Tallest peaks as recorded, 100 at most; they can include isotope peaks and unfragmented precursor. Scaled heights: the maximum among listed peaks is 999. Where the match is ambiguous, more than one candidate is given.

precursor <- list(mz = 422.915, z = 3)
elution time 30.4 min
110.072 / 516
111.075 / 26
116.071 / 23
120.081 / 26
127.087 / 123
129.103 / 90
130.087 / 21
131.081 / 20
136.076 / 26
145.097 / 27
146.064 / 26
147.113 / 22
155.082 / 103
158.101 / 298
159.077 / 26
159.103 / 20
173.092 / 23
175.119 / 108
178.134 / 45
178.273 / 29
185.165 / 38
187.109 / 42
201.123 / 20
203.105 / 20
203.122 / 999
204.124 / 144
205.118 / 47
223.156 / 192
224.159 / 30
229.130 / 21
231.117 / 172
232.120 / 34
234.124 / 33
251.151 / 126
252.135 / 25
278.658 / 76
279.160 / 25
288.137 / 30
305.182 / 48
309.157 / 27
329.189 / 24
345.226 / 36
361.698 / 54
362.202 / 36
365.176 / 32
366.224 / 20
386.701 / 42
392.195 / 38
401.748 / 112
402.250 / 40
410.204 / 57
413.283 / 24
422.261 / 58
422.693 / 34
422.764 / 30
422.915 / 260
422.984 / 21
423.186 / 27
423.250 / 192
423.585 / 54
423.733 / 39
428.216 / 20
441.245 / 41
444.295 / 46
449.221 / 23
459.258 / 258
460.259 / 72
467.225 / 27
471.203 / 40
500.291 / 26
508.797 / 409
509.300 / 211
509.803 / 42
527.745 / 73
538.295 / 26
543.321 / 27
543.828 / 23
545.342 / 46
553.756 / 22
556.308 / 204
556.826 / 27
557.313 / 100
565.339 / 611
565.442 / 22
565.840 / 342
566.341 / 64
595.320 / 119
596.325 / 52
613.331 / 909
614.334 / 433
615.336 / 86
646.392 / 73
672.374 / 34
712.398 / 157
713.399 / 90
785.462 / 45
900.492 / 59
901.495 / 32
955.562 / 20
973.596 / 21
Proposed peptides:
1. HLVDRTTVVAR, 99%
Formula: C54H95N19O16; Cleavages seen: 9 of 10; Protein's organism: Homo sapiens; Observed mass: 1265.723 Da
Matched peaks: 110.07 [imm. H]; 111.08 [imm. H 13C]; 175.12 [y1]; 223.16 [a2]; 224.16 [a2 13C]; 229.13 [y2-NH3]; 251.15 [b2]; 345.23 [y3]; 361.70 [b6++]; 401.75 [y7++]; 402.25 [y7++ 13C]; 422.92 [precursor+++]; 423.25 [precursor+++ 13C]; 423.59 [precursor+++ 13C2]; 444.30 [y4]; 459.26 [y8++]; 500.29 [y9-NH3++]; 508.80 [y9++]; 509.30 [y9++ 13C]; 509.80 [y9++ 13C2]; 538.30 [b10-NH3++]; 545.34 [y5]; 556.83 [y10-NH3++]; 565.34 [y10++]; 565.84 [y10++ 13C]; 566.34 [y10++ 13C2]; 646.39 [y6]; 785.46 [y7-NH3]; 900.49 [y8-NH3]; 901.50 [y8-NH3 13C]
Probably mixed in: MVGPPGTGK (2+, m/z 422.22): 147.11 [y1]; 231.12 [b2]; 288.14 [b3]; 305.18 [y3]; 362.20 [y4]; 556.31 [y6]; 613.33 [y7]; 712.40 [y8]

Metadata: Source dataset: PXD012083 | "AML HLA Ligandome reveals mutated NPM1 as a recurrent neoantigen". The sample is from Homo sapiens. Sample details: clinical group: acute myeloid leukemia; extract: HLA-bound peptides (immunoprecipitation). The peptides were analyzed without enzymatic digestion. Precursors were fragmented using HCD.